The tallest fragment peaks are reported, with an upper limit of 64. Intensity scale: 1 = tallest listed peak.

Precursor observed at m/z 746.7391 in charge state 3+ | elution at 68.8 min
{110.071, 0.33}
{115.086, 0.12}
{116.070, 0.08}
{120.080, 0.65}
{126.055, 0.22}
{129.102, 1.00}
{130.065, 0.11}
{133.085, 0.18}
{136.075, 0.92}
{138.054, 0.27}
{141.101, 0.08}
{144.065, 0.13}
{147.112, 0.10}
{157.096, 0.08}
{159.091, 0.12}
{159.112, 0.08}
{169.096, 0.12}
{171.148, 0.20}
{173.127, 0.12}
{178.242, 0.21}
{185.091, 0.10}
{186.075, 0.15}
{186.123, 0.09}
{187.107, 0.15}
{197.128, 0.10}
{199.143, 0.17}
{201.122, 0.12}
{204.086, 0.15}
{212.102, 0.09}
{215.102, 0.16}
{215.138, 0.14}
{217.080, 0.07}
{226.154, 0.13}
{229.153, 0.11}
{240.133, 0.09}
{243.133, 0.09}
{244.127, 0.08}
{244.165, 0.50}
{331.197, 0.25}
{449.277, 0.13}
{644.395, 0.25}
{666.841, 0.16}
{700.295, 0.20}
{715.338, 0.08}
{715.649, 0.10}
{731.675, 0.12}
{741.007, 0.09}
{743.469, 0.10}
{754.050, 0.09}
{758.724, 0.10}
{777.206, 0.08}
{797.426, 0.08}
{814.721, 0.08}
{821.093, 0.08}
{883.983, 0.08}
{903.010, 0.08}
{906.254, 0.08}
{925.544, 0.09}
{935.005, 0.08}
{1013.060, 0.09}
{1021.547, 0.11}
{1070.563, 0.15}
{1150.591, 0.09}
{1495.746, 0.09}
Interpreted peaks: y1-H2O 129.102, Y immonium 136.075, y1 147.112, y3-H2O^2 157.096, a2 187.107, b2 215.102, y2-H2O 226.154, y2 244.165, y3 331.197, y6 644.395, b11^2 666.841, y7 743.469, y15^2 883.983, b8 925.544, y9 1021.547, y10 1150.591, b12 1495.746
Leading candidate: VDEKARLIYEDYVSILSPK
P(correct): 99%
Modified residues: none | Monoisotopic mass: 2237.1943 Da | Error: +0.5 ppm | Explained intensity: 40% | Cleavages seen: 11 of 18 | Source protein: Regulator of G-protein signaling 19 (RGS19, P49795) | Position in protein: 135-153 | Species: Homo sapiens | Measured neutral mass: 2237.195 Da | Order not fixed by the main ion series: V1-D2, E3-K4, A5-I8, S14-L16

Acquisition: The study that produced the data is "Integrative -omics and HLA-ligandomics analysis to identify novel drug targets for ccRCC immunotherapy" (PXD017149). Species sampled: Homo sapiens. The sample: material: tumor tissue; clinical group: clear cell renal cell carcinoma; extract: HLA class II peptides (Tü39 and L243 immunoprecipitation). There was no protease digestion in this experiment. Acquired on LTQ Orbitrap with HCD.